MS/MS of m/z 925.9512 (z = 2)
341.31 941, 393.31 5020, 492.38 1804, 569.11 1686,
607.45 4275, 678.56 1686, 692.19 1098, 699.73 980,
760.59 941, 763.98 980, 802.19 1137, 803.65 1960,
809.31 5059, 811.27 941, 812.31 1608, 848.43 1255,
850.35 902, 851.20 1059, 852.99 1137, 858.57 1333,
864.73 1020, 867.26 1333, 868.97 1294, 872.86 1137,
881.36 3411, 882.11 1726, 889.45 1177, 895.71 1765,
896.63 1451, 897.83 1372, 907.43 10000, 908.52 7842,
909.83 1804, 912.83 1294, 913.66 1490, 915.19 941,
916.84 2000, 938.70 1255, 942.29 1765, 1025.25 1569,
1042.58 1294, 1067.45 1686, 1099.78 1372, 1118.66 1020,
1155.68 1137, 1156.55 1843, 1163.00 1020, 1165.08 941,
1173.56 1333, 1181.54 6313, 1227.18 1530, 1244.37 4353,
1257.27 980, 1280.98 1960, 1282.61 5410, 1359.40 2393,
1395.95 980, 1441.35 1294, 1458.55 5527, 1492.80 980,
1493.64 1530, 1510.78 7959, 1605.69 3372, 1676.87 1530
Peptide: NLIDLTNEEMADVFAR
Match probability: 0.99
Modifications: none; Theoretical neutral mass: 1849.8880 Da; Error: -0.1 ppm; Matched intensity: 49%; Cleavages seen: 13 of 15; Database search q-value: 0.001; Order not shown by the fragments: D4-L5
Explained peaks:
341.31 → b3
393.31 → y3
492.38 → y4
569.11 → b5
607.45 → y5
678.56 → y6
809.31 → y7
812.31 → y14^2+
868.97 → y15^2+
916.84 → prec-H2O^2+
1042.58 → b9
1067.45 → y9
1156.55 → b10-NH3
1173.56 → b10
1181.54 → y10
1244.37 → b11
1282.61 → y11
1458.55 → b13
1493.64 → y13-NH3
1510.78 → y13
1605.69 → b14
1676.87 → b15

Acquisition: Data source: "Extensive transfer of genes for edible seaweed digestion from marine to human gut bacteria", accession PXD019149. The sample material stems from Bacteroides thetaiotaomicron. Recorded for this sample: strain: 3731. Peptides were generated by digestion with trypsin. The peptides were measured on LTQ Orbitrap Classic. Fragment tolerance: 0.5 m/z.